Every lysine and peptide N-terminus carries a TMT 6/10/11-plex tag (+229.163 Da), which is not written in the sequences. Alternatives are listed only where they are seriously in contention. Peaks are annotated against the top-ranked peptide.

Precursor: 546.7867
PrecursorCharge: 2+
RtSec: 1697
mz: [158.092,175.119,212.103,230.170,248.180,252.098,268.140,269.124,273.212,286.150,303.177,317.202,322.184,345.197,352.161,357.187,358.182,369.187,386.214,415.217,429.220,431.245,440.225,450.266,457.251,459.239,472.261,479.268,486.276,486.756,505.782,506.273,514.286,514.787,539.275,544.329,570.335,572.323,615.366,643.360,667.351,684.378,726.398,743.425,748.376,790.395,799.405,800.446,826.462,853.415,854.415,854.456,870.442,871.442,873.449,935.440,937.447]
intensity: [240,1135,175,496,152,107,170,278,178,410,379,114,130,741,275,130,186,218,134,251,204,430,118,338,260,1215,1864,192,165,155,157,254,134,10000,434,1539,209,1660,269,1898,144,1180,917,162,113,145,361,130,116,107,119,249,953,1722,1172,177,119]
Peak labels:
514.79 → precursor-CH4SO²⁺
643.36 → b4
572.32 → b3
544.33 → a3
459.24 → b2
684.38 → y6-CH4SO
175.12 → y1
726.40 → b5-CH4SO
345.20 → b1
230.17 → tag ion
431.25 → a2
286.15 → y2-NH3
303.18 → y2
615.37 → a4
457.25 → y4-CH4SO
854.46 → b6-CH4SO
158.09 → y1-NH3
570.34 → y5-CH4SO
790.40 → b5
386.21 → y3-CH4SO
317.20 → a1
748.38 → y6
Candidate peptides: {"DNIAM(+15.99)QR": "firm"}
Elemental formula: C41[13C]4H78N13[15N]O15S | Monoisotopic mass: 1091.5596 Da | Share of listed intensity explained: 67% | Bonds covered: 6 of 6 | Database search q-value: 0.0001 | From protein: Heat shock 70 kDa protein cognate 5 (Hsc70-5, P29845) | Protein positions: 301-307 | Protein's organism: Drosophila melanogaster | Precursor neutral mass: 1091.559 Da

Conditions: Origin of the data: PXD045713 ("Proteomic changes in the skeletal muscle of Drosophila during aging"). Sample origin: Drosophila melanogaster. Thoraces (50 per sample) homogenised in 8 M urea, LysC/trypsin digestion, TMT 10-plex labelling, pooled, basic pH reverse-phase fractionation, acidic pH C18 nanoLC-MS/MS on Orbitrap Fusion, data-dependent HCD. Sample details: run type: fraction series; strain: w1118; material: thorax (skeletal muscle), male; mixed conditions: age 1 week and 8 weeks; fraction: 6. Enzyme: trypsin. The spectra come from Orbitrap Fusion, and fragmentation was by HCD.